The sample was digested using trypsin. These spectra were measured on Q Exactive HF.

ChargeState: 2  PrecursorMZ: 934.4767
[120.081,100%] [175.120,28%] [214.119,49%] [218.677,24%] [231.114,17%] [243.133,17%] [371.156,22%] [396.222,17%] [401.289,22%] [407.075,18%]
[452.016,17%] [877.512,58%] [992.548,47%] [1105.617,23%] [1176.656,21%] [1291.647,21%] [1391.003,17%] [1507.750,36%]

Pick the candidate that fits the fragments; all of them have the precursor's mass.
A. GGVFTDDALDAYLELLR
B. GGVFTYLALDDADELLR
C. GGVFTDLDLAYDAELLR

Result: A, GGVFTDDALDAYLELLR. b and y ions matched in the spectrum: 8 for A, 4 for B and 4 for C.

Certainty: 99%
Peak labels: 120.08 [imm. F], 175.12 [y1], 214.12 [b3], 243.13 [int LE], 401.29 [y3], 877.51 [y7], 992.55 [y8], 1105.62 [y9], 1176.66 [y10], 1507.75 [y13]